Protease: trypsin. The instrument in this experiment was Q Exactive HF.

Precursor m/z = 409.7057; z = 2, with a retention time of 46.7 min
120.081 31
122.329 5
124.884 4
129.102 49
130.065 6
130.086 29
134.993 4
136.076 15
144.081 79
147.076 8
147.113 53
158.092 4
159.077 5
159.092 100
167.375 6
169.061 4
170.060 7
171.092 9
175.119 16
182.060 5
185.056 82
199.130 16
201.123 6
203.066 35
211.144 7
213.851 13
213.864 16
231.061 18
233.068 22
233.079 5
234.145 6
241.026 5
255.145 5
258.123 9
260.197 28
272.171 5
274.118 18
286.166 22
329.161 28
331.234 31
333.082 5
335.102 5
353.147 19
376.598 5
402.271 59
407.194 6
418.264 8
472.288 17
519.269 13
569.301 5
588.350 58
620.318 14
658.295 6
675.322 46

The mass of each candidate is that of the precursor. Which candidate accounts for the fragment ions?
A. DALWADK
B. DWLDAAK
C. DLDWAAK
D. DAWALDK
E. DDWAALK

Option E. Totals of matched b and y ions: 1 for A, 1 for B, 1 for C, 1 for D and 6 for E.

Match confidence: 99%
Marked peaks:
129.10 y1-H2O
130.09 y1-NH3
147.11 y1
159.09 immonium W
203.07 a2
231.06 b2
258.12 internal-WA
260.20 y2
286.17 y5-NH3²⁺
329.16 internal-WAA
331.23 y3
402.27 y4
588.35 y5